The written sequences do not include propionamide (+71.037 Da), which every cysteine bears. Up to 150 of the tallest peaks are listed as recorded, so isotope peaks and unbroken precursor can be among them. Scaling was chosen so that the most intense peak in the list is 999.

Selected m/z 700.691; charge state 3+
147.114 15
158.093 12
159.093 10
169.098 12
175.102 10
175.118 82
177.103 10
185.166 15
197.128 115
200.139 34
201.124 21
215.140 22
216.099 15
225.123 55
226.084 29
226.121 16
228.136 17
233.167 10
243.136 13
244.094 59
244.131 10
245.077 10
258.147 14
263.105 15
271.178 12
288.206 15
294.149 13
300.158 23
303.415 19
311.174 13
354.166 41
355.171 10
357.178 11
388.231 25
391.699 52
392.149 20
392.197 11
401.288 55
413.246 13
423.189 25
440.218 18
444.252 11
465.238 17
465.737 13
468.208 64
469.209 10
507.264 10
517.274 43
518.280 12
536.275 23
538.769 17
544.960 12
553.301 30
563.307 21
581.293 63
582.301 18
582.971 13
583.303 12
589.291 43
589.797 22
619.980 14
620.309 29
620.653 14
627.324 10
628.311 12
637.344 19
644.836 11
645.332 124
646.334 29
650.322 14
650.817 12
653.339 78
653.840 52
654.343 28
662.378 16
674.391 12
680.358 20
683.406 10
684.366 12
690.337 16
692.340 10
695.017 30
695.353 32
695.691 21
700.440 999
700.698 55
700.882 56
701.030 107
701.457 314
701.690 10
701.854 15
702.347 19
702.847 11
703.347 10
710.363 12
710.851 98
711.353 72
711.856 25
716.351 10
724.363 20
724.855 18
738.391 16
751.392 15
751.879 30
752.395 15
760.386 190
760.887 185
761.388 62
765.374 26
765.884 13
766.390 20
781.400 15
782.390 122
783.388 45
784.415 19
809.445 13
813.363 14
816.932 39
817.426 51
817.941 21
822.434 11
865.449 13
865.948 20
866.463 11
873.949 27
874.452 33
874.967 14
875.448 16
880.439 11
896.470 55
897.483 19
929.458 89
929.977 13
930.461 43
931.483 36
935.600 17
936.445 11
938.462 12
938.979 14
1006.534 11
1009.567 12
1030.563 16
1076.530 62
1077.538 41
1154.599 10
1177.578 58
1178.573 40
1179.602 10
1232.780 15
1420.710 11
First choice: [Gln->pyro-Glu]-QIENIVDKTFFHQENVR 0.99
Mods: cyclisation to pyroglutamate on the N-terminus; Theoretical neutral mass: 2099.0436 Da; Backbone bonds with an ion: 14 of 16; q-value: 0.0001; Protein's organism: Homo sapiens; Measured neutral mass: 2099.051 Da
What each peak is: 158.093 = y1-NH3; 175.118 = y1; 197.128 = a2; 200.139 = internal NI-CO; 215.140 = internal IE-CO; 216.099 = internal EN-CO; 225.123 = b2; 226.084 = internal EN-H2O; 228.136 = internal NI; 243.136 = internal IE; 244.094 = internal EN; 244.131 = internal DK; 354.166 = b3; 355.171 = b3 isotope; 357.178 = internal IEN; 388.231 = y3; 391.699 = y6^2; 392.197 = y6^2 isotope; 465.238 = y7^2; 465.737 = y7^2 isotope; 468.208 = b4; 469.209 = b4 isotope; 517.274 = y4; 518.280 = y4 isotope; 538.769 = y8^2; 553.301 = a5; 581.293 = b5; 582.301 = b5 isotope; 582.971 = y14^3; 583.303 = y14^3 isotope; 589.291 = y9^2; 589.797 = y9^2 isotope; 627.324 = y5-H2O; 628.311 = y5-NH3; 645.332 = y5; 646.334 = y5 isotope; 653.339 = y10^2; 653.840 = y10^2 isotope; 654.343 = y10^2 2nd isotope; 680.358 = b6; 695.017 = precursor-NH3^3; 695.353 = precursor-NH3^3 isotope; 695.691 = precursor-NH3^3 2nd isotope; 710.851 = y11^2; 711.353 = y11^2 isotope; 711.856 = y11^2 2nd isotope; 751.879 = y12-NH3^2; 760.386 = y12^2; 760.887 = y12^2 isotope; 761.388 = y12^2 2nd isotope; 782.390 = y6; 783.388 = y6 isotope; 816.932 = y13^2; 873.949 = y14^2; 874.452 = y14^2 isotope; 929.458 = y7; 930.461 = y7 isotope; 938.462 = y15^2; 1076.530 = y8; 1077.538 = y8 isotope; 1177.578 = y9; 1178.573 = y9 isotope; 1420.710 = y11

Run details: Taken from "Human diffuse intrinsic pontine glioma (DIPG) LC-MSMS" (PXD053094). The sample was prepared from Homo sapiens. The sample: material: anti-Flag immunoprecipitate from whole-cell lysate; extract: Flag affinity pull-down, SDS-PAGE gel bands. The protease used was trypsin. The peptide ions were fragmented by HCD; the mass spectrometer was Q Exactive HF.